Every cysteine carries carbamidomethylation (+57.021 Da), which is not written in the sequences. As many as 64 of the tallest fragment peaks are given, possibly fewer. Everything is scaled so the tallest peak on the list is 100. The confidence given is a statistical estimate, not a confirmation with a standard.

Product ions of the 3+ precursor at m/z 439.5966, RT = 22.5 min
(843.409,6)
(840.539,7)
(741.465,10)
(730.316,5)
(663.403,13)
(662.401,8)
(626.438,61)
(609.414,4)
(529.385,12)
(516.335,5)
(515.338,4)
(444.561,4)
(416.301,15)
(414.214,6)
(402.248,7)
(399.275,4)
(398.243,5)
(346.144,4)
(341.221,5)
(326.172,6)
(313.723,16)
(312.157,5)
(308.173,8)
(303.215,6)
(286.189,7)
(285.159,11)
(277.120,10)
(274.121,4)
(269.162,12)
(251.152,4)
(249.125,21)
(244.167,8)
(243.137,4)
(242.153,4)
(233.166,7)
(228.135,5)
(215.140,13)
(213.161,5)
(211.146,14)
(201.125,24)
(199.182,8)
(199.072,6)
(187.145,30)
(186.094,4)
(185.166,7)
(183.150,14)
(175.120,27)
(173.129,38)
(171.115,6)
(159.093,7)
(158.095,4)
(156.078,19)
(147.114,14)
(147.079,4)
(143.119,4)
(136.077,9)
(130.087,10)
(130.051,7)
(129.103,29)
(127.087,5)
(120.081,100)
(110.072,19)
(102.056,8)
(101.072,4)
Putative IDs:
1. FESLVDPLIKR, probability 99%
Modifications: none | Formula: C61H101N15O17 | Error: +13.6 ppm | Matched intensity: 56% | Cleavages seen: 8 of 10 | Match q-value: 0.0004 | Observed mass: 1315.768 Da
Marked peaks: 102.056 immonium E, 120.081 immonium F, 158.095 y1-NH3, 173.129 internal SL-CO, 175.120 y1, 183.150 internal PL-CO, 185.166 internal LV-CO, 201.125 internal SL, 211.146 internal PL, 213.161 internal LV, 249.125 a2, 277.120 b2, 286.189 y2-NH3, 303.215 y2, 312.157 internal VDP, 313.723 y5++, 326.172 internal DPL, 346.144 b3-H2O, 399.275 y3-NH3, 416.301 y3, 529.385 y4, 609.414 y5-NH3, 626.438 y5, 741.465 y6, 840.539 y7

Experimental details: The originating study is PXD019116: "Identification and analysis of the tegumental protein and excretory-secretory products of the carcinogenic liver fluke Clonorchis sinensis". The study covers Rattus norvegicus and Clonorchis sinensis. Experimental condition: time: adult stage. Peptides were produced with trypsin as the protease. Spectra from LTQ Orbitrap Elite.